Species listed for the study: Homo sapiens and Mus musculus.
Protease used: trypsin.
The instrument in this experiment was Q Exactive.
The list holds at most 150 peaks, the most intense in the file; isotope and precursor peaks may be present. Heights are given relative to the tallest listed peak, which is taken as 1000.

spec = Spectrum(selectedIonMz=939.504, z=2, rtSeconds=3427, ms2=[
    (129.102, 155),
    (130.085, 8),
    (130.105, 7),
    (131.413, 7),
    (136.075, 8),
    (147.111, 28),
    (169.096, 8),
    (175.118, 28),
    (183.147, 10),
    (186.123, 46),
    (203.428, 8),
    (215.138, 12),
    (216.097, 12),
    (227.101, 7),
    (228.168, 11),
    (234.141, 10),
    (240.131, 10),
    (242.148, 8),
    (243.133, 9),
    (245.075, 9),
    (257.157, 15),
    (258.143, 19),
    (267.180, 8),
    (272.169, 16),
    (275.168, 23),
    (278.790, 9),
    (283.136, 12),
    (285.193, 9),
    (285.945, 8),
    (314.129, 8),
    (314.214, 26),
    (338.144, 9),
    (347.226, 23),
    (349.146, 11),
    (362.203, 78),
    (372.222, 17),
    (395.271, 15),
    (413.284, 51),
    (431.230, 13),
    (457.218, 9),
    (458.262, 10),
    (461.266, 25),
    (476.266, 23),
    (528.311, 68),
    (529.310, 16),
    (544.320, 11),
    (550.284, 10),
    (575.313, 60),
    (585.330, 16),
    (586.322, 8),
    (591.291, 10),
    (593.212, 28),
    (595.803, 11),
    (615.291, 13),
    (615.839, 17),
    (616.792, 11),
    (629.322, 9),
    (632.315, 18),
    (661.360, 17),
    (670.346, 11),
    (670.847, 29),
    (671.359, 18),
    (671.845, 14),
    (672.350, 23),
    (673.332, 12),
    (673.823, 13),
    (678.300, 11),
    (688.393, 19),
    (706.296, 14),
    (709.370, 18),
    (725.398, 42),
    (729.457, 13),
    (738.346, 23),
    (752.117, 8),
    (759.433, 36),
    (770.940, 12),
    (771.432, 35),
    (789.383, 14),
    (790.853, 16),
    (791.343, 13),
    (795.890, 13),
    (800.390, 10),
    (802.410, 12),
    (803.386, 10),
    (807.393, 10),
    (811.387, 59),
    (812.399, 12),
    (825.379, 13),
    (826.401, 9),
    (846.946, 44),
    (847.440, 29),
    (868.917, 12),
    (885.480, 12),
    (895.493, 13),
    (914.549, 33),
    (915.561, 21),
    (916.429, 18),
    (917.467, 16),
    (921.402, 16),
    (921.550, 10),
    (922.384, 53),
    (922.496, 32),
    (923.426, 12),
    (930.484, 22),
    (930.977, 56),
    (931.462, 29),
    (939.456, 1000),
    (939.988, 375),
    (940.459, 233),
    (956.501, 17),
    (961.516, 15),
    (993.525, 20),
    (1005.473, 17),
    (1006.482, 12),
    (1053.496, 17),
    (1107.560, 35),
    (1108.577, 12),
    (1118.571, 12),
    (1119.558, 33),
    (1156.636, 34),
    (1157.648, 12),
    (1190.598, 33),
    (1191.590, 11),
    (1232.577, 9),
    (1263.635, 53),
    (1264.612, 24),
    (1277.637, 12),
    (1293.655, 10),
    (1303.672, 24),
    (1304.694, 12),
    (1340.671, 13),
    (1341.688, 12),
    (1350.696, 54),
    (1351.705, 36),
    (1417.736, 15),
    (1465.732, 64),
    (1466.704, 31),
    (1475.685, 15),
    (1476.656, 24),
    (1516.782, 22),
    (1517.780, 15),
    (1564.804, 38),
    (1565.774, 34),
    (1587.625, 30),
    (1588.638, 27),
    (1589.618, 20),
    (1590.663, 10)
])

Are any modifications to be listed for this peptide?
No modifications to list.

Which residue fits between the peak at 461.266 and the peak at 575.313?
gap=114.047; residue=asparagine (N); residue mass=114.043

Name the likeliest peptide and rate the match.
GKKVDGSVNAYAINVSQK (confident)

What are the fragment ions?
| m/z | ion |
|---|---|
| 147.111 | y1 |
| 275.168 | y2 |
| 362.203 | y3 |
| 461.266 | y4 |
| 575.313 | y5 |
| 688.393 | y6 |
| 759.433 | y7 |
| 922.496 | y8 |
| 993.525 | y9 |
| 1107.560 | y10 |
| 1293.655 | y12 |
| 1350.696 | y13 |
| 1465.732 | y14 |
| 1564.804 | y15 |
| 846.946 | y16++ |
| 186.123 | b2 |
| 314.214 | b3 |
| 413.284 | b4 |
| 528.311 | b5 |
| 585.330 | b6 |
| 672.350 | b7 |
| 771.432 | b8 |
| 885.480 | b9 |
| 956.501 | b10 |
| 1119.558 | b11 |
| 1190.598 | b12 |
| 595.803 | b12++ |
| 1303.672 | b13 |
| 1417.736 | b14 |
| 709.370 | b14++ |
| 1516.782 | b15 |
| 802.410 | b16++ |
| 129.102 | y1-H2O |
| 130.085 | y1-NH3 |
| 257.157 | y2-H2O |
| 258.143 | y2-NH3 |
| 671.359 | y6-NH3 |
| 169.096 | b2-NH3 |
| 395.271 | b4-H2O |
| 930.484 | precursor-H2O++ |
| 930.977 | precursor-NH3++ |
| 216.097 | int(SQ) |
| 228.168 | int(KV) |
| 349.146 | int(NAY) |
| 136.075 | immonium Y |
| 130.105 | y1-H2O isotope |
| 529.310 | b5 isotope |
| 1351.705 | y13 isotope |
| 1517.780 | b15 isotope |